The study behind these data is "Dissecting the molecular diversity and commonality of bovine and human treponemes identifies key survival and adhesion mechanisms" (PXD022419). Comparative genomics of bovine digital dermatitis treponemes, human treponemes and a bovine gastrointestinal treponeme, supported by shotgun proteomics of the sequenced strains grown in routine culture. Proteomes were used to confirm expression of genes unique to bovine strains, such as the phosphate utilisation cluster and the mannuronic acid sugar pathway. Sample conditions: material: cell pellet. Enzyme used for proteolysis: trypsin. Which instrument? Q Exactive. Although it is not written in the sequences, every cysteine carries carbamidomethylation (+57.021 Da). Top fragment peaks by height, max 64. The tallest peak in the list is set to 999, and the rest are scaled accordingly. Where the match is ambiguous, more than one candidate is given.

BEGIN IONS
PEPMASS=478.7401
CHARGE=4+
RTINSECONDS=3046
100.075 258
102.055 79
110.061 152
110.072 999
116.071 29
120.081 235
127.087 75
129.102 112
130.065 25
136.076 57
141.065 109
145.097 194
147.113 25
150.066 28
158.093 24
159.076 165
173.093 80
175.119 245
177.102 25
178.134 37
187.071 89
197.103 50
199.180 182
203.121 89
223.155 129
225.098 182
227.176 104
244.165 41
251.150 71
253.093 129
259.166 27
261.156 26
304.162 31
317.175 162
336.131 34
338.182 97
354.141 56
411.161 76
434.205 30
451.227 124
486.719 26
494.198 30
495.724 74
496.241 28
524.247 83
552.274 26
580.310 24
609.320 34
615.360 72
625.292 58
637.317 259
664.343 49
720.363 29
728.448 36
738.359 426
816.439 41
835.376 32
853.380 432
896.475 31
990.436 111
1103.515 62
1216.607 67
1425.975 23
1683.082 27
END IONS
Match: ATGESHILLHDTWFER
Assignment confidence: high, 99%
Modifications: none
Monoisotopic mass: 1910.9275 Da
Error: +2.0 ppm
Bonds covered: 10 of 15
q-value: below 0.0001
Precursor neutral mass: 1910.931 Da
Order not shown by the fragments: A1-T2, G3-I7
Fragment matches:
y1 +R	175.12
y2 +E	304.16
y3 +F	451.23
y4 +W	637.32
y5 +T	738.36
y6 +D	853.38
y7 +H	990.44
y7++	495.72
y8 +L	1103.52
y8++	552.27
y9 +L	1216.61
b2 +AT	173.09
y1-NH3	158.09
y3-NH3	434.21
y6-H2O	835.38
y7-H2O++	486.72
a2	145.10
internal TG-H2O	141.07
internal TG	159.08
internal GE	187.07
internal SH-CO	197.10
internal IL-CO	199.18
internal HI-CO	223.16
internal SH	225.10
internal IL	227.18
internal HI	251.15
internal HD	253.09
internal ESH-H2O	336.13
internal SHI	338.18
internal ESH	354.14
internal GESH	411.16
imm(E)	102.06
imm(H)	110.07
imm(F)	120.08